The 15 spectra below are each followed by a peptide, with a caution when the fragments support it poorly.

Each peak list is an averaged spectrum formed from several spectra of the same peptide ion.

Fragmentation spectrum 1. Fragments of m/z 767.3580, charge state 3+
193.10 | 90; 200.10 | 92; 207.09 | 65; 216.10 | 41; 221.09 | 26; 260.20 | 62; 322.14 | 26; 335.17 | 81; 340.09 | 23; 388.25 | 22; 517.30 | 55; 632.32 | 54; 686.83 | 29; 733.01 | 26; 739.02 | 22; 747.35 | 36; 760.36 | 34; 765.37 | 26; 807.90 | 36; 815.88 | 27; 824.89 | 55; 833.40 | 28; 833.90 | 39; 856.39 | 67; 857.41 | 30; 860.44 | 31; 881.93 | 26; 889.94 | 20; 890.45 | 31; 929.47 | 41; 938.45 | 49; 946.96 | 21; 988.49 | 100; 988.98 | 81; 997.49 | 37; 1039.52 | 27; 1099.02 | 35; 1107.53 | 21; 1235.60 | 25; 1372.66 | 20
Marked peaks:
b(3)	200.10
y(2)	260.20
internal-GYT	322.14
y(3)	388.25
y(4)	517.30
y(5)	632.32
y(6)	747.35
y(7)	860.44
y(9)	988.49
Top candidate: AAGYTNIEFH(+79.97)KGALDDEQLK
Assignment confidence: high
Close rivals: none in contention

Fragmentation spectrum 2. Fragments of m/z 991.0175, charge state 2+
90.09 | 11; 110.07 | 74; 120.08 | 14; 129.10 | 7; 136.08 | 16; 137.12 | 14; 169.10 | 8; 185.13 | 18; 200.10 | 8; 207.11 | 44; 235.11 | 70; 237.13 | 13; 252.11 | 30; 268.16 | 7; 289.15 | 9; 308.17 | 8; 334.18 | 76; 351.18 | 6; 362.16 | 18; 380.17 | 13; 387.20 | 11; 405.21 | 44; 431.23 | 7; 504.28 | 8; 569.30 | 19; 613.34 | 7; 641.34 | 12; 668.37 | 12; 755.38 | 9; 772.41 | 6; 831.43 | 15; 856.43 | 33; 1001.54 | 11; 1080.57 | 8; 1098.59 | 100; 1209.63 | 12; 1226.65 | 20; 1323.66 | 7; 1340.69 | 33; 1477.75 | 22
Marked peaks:
H immonium	110.07
F immonium	120.08
Y immonium	136.08
y(1)	185.13
internal-QA	200.10
a(2)	207.11
b(2)	235.11
internal-VH	237.13
internal-HN	252.11
internal-PGL	268.16
internal-AVH	308.17
b(3)	334.18
internal-VHN	351.18
internal-HNQ	380.17
b(4)-H2O	387.20
b(4)	405.21
internal-PGLY	431.23
b(5)	504.28
y(5)	569.30
a(6)	613.34
b(6)	641.34
y(6)	668.37
b(7)	755.38
y(7)	831.43
y(9)	1001.54
y(10)	1098.59
y(11)-NH3	1209.63
y(11)	1226.65
y(12)-NH3	1323.66
y(12)	1340.69
y(13)	1477.75
Top candidate: SFVAVHNQPGLYVGQQAR(+10.01)
Assignment confidence: very high
Close rivals: none in contention

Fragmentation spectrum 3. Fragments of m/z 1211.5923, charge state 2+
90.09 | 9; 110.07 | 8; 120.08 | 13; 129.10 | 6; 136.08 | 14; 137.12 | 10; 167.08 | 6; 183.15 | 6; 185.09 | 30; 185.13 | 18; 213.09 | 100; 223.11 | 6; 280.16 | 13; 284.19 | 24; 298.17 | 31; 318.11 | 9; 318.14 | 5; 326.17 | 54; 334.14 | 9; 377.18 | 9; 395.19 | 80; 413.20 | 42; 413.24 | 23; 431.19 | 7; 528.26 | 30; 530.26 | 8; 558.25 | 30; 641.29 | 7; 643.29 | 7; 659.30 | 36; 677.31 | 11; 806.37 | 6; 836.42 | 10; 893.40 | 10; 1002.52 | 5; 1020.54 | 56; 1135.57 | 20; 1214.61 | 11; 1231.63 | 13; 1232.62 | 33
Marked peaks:
F immonium	120.08
Y immonium	136.08
Top candidate: DGISY(+42.01)TFSIVPNALGK(+42.01)DDEVR(+42.01)
Assignment confidence: low
Close rivals: none in contention

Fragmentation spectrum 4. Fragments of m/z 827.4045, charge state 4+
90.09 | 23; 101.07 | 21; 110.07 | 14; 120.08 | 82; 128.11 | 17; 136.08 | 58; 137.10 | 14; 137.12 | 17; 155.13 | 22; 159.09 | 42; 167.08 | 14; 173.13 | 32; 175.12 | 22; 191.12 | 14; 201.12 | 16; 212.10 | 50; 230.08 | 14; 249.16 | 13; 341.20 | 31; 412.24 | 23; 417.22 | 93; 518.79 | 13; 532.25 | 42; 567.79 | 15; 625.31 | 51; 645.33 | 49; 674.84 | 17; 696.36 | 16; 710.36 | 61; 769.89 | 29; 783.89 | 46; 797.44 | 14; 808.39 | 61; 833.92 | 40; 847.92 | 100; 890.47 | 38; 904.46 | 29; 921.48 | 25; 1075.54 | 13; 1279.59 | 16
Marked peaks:
Q immonium	101.07
H immonium	110.07
F immonium	120.08
Y immonium	136.08
y(1)	175.12
y(4)	417.22
y(5)	532.25
y(6)	645.33
y(7)	808.39
y(8)	921.48
y(11)	1279.59
Top candidate: RFPLHEM(+15.99)R(+43.01)DDVAFQIINDELYLDGNAR
Assignment confidence: high
Close rivals: none in contention

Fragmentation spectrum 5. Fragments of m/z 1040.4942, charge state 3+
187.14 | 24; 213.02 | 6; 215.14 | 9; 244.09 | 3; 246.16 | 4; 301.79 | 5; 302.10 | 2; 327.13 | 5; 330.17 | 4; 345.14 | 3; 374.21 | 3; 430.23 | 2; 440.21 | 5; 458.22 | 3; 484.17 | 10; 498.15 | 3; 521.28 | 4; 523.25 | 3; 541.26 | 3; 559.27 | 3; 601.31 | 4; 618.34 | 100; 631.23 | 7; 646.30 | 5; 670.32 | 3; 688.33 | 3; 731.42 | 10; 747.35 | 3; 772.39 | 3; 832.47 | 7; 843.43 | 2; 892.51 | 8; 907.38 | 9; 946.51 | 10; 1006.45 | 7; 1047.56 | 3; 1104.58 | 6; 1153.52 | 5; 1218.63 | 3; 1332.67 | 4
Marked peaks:
internal-TI-CO	187.14
internal-TI	215.14
internal-DGA	244.09
y(2)	246.16
internal-DGAT	345.14
y(3)	374.21
internal-TNTI	430.23
y(4)	521.28
y(5)-NH3	601.31
y(5)	618.34
y(6)	731.42
y(7)	832.47
y(8)	946.51
y(9)	1047.56
y(10)	1104.58
y(11)	1218.63
y(12)	1332.67
Top candidate: TGAALALDGATFSSETT(+79.97)LNNGTNTIPFQAR
Assignment confidence: very low
Close rivals: T(+79.97)GAALALDGATFSSETTLNNGTNTIPFQAR (very low); TGAALALDGAT(+79.97)FSSETTLNNGTNTIPFQAR (very low); TGAALALDGATFSSET(+79.97)TLNNGTNTIPFQAR (very low)

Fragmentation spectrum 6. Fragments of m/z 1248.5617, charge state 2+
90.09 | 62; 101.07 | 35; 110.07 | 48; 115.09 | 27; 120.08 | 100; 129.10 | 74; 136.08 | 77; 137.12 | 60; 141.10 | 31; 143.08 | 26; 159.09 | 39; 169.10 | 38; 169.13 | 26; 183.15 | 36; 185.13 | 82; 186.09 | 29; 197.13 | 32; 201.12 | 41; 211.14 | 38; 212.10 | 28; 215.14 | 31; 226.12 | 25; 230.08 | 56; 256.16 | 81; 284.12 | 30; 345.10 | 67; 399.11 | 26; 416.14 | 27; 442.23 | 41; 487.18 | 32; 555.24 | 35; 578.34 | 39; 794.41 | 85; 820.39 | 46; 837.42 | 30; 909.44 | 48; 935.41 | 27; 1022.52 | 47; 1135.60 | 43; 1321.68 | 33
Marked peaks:
a(2)	115.09
F immonium	120.08
b(2)	143.08
W immonium	159.09
b(4)-NH3	399.11
b(4)	416.14
Top candidate: AAND(+43.99)DLLNSFWLLDSEK(+43.99)GEAR(+43.99)
Assignment confidence: low
Close rivals: none in contention

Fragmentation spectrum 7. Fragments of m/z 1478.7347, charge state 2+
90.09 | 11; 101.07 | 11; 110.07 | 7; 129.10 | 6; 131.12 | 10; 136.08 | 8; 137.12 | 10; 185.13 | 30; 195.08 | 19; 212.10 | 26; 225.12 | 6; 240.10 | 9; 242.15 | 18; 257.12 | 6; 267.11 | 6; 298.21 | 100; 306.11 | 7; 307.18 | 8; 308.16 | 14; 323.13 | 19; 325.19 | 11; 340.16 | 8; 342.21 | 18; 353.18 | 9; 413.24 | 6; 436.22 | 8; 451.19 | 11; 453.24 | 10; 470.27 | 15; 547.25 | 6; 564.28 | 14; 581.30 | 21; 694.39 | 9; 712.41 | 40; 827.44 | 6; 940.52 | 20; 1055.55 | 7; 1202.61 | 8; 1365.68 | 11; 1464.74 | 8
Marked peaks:
Q immonium	101.07
Y immonium	136.08
b(2)-NH3	225.12
b(2)	242.15
b(8)	1055.55
Top candidate: LQM(+57.02)QQLQQNNIVYFDLDK(+57.02)YDIR(+57.02)
Assignment confidence: very low
Close rivals: LQM(+57.02)QQLQQNNIVYFDLDKYD(+57.02)IR(+57.02) (very low); LQM(+57.02)QQLQQNNIVYFDLD(+57.02)KYDIR(+57.02) (very low); LQM(+57.02)QQLQQNNIVYFD(+57.02)LDKYDIR(+57.02) (very low)

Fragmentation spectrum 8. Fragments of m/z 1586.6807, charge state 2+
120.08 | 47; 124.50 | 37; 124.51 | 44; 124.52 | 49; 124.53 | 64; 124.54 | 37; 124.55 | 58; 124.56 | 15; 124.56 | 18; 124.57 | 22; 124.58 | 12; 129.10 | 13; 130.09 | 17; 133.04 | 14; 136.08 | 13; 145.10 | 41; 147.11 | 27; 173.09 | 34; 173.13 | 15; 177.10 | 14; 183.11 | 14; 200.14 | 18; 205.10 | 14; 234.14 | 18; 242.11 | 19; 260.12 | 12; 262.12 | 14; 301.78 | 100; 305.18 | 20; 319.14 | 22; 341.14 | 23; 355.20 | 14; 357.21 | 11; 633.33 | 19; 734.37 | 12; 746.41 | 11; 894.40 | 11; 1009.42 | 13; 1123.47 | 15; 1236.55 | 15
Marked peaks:
F immonium	120.08
y(1)-H2O	129.10
y(1)-NH3	130.09
a(2)	145.10
y(1)	147.11
b(2)	173.09
y(2)	234.14
b(3)-H2O	242.11
b(3)	260.12
y(3)	305.18
internal-GFN	319.14
b(4)-H2O	355.20
Top candidate: TASLAQEGATS(+79.97)SAVGFNIQLNDCDT(+79.97)NVASK
Assignment confidence: very low
Close rivals: TASLAQEGAT(+79.97)SSAVGFNIQLNDCDT(+79.97)NVASK (very low); TASLAQEGATSS(+79.97)AVGFNIQLNDCDT(+79.97)NVASK (very low)

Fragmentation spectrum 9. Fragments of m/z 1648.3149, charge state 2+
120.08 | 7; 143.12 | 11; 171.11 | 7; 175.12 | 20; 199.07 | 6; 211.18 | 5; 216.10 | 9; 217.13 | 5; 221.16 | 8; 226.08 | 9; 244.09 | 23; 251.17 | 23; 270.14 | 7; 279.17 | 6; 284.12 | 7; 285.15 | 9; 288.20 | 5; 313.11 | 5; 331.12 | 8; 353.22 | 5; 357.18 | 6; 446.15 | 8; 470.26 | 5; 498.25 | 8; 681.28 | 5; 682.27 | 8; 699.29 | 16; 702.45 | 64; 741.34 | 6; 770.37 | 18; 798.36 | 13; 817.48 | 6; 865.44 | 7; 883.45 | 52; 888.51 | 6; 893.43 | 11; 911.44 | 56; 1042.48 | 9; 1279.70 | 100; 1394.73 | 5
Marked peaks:
F immonium	120.08
a(2)	143.12
b(2)	171.11
y(1)	175.12
internal-NE-CO	216.10
internal-NE-H2O	226.08
internal-NE	244.09
internal-PDA	284.12
b(3)	285.15
y(2)	288.20
internal-NES-H2O	313.11
internal-NES	331.12
internal-INE	357.18
internal-NESD	446.15
y(6)	702.45
y(7)	817.48
y(8)	888.51
y(11)	1279.70
y(12)	1394.73
Top candidate: GINESDMVLM(+57.02)PDASTAVIDPFFADSTLIIR
Assignment confidence: low
Close rivals: GINESDM(+57.02)VLMPDASTAVIDPFFADSTLIIR (very low)

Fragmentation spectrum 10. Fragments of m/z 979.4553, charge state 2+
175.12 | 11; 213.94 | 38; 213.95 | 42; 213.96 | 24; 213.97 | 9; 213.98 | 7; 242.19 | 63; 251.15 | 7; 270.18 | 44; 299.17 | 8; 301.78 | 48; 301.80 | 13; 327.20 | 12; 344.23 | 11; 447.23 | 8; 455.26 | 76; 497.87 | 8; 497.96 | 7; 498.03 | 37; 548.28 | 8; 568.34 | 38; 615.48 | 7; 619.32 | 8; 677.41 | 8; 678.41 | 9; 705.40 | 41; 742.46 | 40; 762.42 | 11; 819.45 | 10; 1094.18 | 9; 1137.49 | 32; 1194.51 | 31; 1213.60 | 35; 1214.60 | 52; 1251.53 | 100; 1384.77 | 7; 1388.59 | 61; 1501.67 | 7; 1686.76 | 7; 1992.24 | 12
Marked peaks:
y(1)	175.12
y(4)	447.23
y(5)	548.28
y(6)	619.32
Top candidate: (+58.01)-VLGQLHGGPSSC(+58.01)SATGTNR
Assignment confidence: low
Close rivals: none in contention

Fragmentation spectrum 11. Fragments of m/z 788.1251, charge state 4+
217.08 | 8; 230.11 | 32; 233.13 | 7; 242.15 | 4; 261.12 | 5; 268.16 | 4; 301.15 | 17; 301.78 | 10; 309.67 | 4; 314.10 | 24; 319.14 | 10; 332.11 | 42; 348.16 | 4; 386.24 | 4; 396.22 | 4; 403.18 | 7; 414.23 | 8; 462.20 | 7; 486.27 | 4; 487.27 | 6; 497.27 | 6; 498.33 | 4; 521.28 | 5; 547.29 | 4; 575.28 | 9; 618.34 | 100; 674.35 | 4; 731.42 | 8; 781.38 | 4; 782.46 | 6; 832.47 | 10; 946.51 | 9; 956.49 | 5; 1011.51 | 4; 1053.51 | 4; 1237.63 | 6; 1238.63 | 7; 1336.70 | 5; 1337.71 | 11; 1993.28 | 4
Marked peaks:
internal-SE	217.08
b(3)	230.11
b(4)	301.15
y(5)(2+)	309.67
a(5)	386.24
b(5)-H2O	396.22
b(5)	414.23
internal-IPFQ	486.27
b(6)-H2O	497.27
y(4)	521.28
y(5)	618.34
y(6)	731.42
y(7)	832.47
y(8)	946.51
Top candidate: TGAALTLDGAT(+79.97)FSSETTLNNGTNTIPFQAR
Assignment confidence: very low
Close rivals: TGAALT(+79.97)LDGATFSSETTLNNGTNTIPFQAR (very low); TGAALTLDGATFS(+79.97)SETTLNNGTNTIPFQAR (very low); TGAALTLDGATFSSETT(+79.97)LNNGTNTIPFQAR (very low)

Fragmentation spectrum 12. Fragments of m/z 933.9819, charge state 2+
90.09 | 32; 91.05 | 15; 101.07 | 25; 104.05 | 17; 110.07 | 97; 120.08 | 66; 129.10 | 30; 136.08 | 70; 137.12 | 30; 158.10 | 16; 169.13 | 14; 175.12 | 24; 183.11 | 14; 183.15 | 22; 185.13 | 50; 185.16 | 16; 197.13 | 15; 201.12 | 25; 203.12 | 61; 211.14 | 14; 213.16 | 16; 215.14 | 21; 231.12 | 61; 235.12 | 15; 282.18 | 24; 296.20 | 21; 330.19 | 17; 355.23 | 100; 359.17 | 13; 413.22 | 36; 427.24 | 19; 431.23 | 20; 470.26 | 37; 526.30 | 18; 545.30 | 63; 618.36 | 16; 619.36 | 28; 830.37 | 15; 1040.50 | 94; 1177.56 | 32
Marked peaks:
M immonium	104.05
H immonium	110.07
a(2)	203.12
b(2)	231.12
internal-PIA	282.18
b(3)	330.19
internal-IAM(+43.01)	359.17
b(4)-H2O	413.22
b(4)	431.23
b(5)-H2O	526.30
Top candidate: MVVTLIHPIAM(+43.01)DDGLR(+43.01)
Assignment confidence: low
Close rivals: none in contention

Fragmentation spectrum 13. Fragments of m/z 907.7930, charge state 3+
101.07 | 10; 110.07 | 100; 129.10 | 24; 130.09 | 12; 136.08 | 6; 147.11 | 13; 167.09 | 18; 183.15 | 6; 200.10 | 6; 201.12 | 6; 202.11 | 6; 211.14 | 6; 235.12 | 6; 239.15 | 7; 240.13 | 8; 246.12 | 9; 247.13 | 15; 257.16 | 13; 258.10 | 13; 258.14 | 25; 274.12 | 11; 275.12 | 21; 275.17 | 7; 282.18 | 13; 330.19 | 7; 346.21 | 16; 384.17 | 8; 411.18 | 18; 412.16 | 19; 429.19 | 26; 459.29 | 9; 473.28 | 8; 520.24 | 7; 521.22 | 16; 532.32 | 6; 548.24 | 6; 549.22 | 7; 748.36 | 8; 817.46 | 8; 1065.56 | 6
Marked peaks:
a(1)	101.07
H immonium	110.07
y(1)-H2O	129.10
y(1)-NH3	130.09
Y immonium	136.08
y(1)	147.11
internal-PL-CO	183.15
internal-AQ	200.10
internal-PL	211.14
internal-HP	235.12
internal-HH-CO	247.13
y(2)-H2O	257.16
y(2)-NH3	258.14
b(2)-H2O	274.12
internal-HH	275.12
y(2)	275.17
internal-PLA	282.18
y(3)	346.21
b(3)-H2O	411.18
b(3)-NH3	412.16
b(3)	429.19
y(4)	459.29
internal-PLAIH	532.32
b(4)-H2O	548.24
b(4)-NH3	549.22
y(9)	1065.56
Top candidate: QYHHPLAIHLDHH(+57.02)TKFDDIAQK
Assignment confidence: very low
Close rivals: QYHHPLAIH(+57.02)LDHHTKFDDIAQK (very low); QYHHPLAIHLDH(+57.02)HTKFDDIAQK (very low)

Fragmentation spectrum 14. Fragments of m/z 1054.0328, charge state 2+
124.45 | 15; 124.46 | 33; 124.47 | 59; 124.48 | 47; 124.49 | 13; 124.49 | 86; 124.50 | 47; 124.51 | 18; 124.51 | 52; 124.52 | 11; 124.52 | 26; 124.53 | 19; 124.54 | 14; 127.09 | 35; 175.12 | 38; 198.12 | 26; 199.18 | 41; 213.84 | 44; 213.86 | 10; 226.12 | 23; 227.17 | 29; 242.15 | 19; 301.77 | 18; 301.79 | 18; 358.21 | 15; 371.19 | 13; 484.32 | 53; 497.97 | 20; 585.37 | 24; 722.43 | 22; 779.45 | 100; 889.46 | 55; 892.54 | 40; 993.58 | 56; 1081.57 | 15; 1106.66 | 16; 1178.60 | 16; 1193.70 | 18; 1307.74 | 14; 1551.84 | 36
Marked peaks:
y(1)	175.12
b(2)-H3PO4	198.12
y(4)	484.32
y(5)	585.37
y(6)	722.43
y(7)	779.45
y(8)	892.54
y(9)	993.58
y(10)	1106.66
y(11)	1193.70
y(12)	1307.74
Top candidate: S(+79.97)KIFEDNSLTIGHTPLVR
Assignment confidence: very high
Close rivals: none in contention

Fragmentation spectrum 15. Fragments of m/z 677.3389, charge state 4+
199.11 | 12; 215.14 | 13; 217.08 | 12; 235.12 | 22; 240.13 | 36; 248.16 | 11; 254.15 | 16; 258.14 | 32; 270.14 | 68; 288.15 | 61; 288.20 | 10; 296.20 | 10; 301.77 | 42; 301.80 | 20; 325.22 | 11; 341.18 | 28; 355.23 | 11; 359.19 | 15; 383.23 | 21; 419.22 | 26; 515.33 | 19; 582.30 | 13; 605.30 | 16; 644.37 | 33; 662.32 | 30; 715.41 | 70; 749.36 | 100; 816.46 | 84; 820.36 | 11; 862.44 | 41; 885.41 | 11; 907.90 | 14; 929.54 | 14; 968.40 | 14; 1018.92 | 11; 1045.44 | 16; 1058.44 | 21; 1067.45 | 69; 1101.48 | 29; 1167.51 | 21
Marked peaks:
internal-ISG-H2O	240.13
y(2)	248.16
b(3)-H2O	254.15
internal-ISG	258.14
internal-TVS-H2O	270.14
internal-TVS	288.15
internal-ATVS	359.19
y(4)	419.22
y(5)	605.30
y(6)	662.32
y(7)	749.36
y(8)	862.44
Top candidate: VATVSLPRSC(+57.02)AAAGTEC(+57.02)LISGWGNTK
Assignment confidence: low
Close rivals: none in contention

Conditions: The sample was prepared from Escherichia coli. Fragmentation type: HCD.